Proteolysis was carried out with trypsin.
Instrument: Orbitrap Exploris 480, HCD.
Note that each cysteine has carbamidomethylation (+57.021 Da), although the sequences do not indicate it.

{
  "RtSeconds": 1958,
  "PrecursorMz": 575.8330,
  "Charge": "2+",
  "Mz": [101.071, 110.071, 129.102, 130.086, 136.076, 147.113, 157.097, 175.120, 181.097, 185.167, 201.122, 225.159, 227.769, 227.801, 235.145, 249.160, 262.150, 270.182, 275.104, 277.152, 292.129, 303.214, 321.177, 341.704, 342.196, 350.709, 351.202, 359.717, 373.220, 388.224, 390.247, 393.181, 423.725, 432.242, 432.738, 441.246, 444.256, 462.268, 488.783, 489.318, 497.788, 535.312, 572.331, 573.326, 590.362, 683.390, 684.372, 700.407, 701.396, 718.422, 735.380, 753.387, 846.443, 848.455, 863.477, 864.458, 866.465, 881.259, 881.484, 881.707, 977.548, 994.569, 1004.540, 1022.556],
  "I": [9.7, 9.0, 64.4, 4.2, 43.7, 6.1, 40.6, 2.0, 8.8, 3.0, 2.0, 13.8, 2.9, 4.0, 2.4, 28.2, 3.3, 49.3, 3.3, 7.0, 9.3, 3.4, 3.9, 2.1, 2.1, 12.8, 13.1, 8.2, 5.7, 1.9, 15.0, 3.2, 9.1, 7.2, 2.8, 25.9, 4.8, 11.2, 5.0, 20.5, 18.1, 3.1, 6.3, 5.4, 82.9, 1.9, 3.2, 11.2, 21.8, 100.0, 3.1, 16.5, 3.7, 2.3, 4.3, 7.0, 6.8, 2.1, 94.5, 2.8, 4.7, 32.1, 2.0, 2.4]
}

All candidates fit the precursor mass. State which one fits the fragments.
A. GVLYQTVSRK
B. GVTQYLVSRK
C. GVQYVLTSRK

(A)
Tally of matched b and y ions: 14 for A, 9 for B and 8 for C.

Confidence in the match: confident, 99%
Ions assigned:
- 101.071: Imm-Q
- 129.102: a(2)
- 130.086: y(1)-NH3
- 136.076: Imm-Y
- 147.113: y(1)
- 157.097: b(2)
- 201.122: int(TV)
- 270.182: b(3)
- 292.129: int(YQ)
- 303.214: y(2)
- 350.709: y(6)-H2O²⁺
- 351.202: y(6)-NH3²⁺
- 359.717: y(6)²⁺
- 373.220: y(3)-NH3
- 390.247: y(3)
- 432.242: y(7)-H2O²⁺
- 432.738: y(7)-NH3²⁺
- 441.246: y(7)²⁺
- 444.256: int(TVSR)
- 488.783: y(8)-H2O²⁺
- 489.318: y(4)
- 497.788: y(8)²⁺
- 590.362: y(5)
- 700.407: y(6)-H2O
- 701.396: y(6)-NH3
- 718.422: y(6)
- 848.455: b(8)
- 863.477: y(7)-H2O
- 864.458: y(7)-NH3
- 881.484: y(7)
- 977.548: y(8)-NH3
- 994.569: y(8)